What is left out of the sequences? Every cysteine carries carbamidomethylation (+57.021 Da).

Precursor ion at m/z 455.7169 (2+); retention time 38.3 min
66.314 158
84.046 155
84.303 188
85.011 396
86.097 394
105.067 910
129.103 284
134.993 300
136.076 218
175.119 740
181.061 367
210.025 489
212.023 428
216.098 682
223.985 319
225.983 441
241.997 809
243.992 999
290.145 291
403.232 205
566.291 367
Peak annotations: 175.119 (y1 +R), 290.145 (y2 +D), 403.232 (y3 +I), 566.291 (y4 +Y), 216.098 (b2 +SQ), 86.097 (Imm-L/I), 136.076 (Imm-Y)
First choice: SQEYIDR, 99%
Mods: none; Precursor error: +0.0 ppm; Matched intensity: 32%; Bond coverage: 5 of 6; Protein: Membrane protein, putative (SPD_0155, A0A0H2ZPF5); Measured neutral mass: 909.419 Da; Residues whose order the peaks leave open: S1-Q2

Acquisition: Species listed for the study: Streptococcus pneumoniae TIGR4 and Streptococcus pneumoniae D39. Cell lysates of Streptococcus pneumoniae strains TIGR4, a TIGR4 prp deletion mutant and D39 were fractionated by size-exclusion chromatography to identify an unknown protease. Protein bands from SDS-PAGE of the collected fractions were excised and identified by LC-MS/MS. The digesting enzyme was trypsin. MS/MS acquired on Q Exactive HF.